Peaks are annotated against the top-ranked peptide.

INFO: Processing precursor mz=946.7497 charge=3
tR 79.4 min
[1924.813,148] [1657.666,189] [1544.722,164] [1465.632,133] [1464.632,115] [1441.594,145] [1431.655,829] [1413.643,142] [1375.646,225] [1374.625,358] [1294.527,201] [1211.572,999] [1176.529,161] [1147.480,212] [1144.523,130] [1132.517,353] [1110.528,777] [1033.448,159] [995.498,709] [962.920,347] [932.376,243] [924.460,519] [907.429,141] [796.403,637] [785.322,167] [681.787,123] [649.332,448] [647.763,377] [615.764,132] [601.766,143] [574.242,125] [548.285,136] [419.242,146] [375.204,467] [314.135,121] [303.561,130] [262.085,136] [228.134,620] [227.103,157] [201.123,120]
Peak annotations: 419.242 [y3], 548.285 [y4], 649.332 [y5], 796.403 [y6], 924.460 [y7], 995.498 [y8], 1110.528 [y9], 1211.572 [y10], 1374.625 [y11], 1431.655 [y12], 1544.722 [y13], 785.322 [b6], 932.376 [b7], 1033.448 [b8], 1147.480 [b9], 574.242 [b9^2], 1294.527 [b10], 647.763 [b10^2], 1464.632 [b12], 907.429 [y7-NH3], 1413.643 [y12-H2O], 1144.523 [y19-NH3^2], 201.123 [a2], 262.085 [int NM(ox)], 1465.632 [b12 13C]
Putative peptide: LDW(diox)SHNFTNM(ox)LGYTDAQFTELMR - 0.80; something unlisted - 0.20
Measured neutral mass: 2837.227 Da

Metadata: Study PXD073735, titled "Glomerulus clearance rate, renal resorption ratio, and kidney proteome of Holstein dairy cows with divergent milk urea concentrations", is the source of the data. The sample derives from Bos taurus. The sample: strain: German Holstein; material: kidney cortex and medulla; medium: total mixed ration, 15% crude protein. Proteins were subjected to digestion with trypsin. The instrument used was Q Exactive HF.